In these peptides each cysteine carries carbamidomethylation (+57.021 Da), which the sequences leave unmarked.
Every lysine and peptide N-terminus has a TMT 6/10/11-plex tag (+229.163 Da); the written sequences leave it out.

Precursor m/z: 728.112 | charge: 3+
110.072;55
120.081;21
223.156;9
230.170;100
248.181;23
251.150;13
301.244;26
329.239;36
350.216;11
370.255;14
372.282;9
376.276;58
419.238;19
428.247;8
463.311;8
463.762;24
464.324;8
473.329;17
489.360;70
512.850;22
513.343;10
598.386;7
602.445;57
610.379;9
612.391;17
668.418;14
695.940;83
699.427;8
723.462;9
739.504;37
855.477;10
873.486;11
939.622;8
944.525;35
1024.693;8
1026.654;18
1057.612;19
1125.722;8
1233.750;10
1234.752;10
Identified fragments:
- y1 +K, 376.276
- y2 +L, 489.360
- y3 +L, 602.445
- y4 +H, 739.504
- y4^2+, 370.255
- y6 +SL, 939.622
- y7 +S, 1026.654
- y8 +V, 1125.722
- b1 +V, 329.239
- b4 +PSV, 612.391
- b5 +S, 699.427
- b7 +SS, 873.486
- b8 +A, 944.525
- b9 +L, 1057.612
- b7-H2O, 855.477
- a1, 301.244
- int. LH-CO, 223.156
- int. LH, 251.150
- immonium H, 110.072
- intact tag, 230.170
Candidate sequences: {"VPSVSSSALVSSLHLLK": "99%"}
Backbone bonds with an ion: 12 of 16
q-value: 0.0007
Residues the ladder does not order: P2-V4, S12-L13

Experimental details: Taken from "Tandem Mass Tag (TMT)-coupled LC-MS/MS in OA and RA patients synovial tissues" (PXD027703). Source species: Homo sapiens. Sample conditions: run type: fraction series; material: synovial tissue; mixed groups: rheumatoid arthritis pools and osteoarthritis pools; extract: high pH reversed-phase peptide fraction. The protease here was trypsin. Acquired on Q Exactive with HCD.